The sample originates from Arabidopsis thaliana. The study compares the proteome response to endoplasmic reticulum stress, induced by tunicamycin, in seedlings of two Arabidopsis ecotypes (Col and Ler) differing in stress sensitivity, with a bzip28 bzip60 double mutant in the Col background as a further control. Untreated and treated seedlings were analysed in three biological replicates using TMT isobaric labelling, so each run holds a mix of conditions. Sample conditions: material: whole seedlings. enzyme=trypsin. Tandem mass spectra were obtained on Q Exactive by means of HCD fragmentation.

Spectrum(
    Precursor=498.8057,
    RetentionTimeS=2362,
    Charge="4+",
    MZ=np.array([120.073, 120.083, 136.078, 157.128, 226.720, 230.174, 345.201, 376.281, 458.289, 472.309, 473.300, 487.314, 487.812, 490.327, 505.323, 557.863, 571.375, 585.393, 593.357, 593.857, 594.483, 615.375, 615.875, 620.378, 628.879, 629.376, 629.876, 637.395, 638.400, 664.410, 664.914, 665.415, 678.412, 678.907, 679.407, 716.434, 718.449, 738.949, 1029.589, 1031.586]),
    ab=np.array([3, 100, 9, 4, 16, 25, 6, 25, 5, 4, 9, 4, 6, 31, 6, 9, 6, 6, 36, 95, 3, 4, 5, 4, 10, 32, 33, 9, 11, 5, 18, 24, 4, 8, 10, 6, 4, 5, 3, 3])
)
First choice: [TMT6plex]-DLLFVRPDAVFNK[TMT6plex]
Chance of being right: 99%
Molecular formula: C88[13C]8H152N20[15N]2O23 | Monoisotopic mass: 1991.1610 Da | Precursor error: +16.4 ppm | Intensity explained: 57% | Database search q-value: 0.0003 | Measured neutral mass: 1991.194 Da | Residues the ladder does not order: V5-R6, P7-D8
Peak annotations:
- imm. F, 120.08
- b8++, 593.36
- y9-NH3++ isotope, 629.88
- y9-NH3++, 629.38
- y2, 490.33
- y1, 376.28
- tag ion, 230.17
- b9++, 628.88
- y3, 637.40
- y2-NH3, 473.30
- b1, 345.20
- b3, 571.38
- b2, 458.29
- b4, 718.45
- b6++, 487.31
- y3-NH3, 620.38
- b10++, 678.41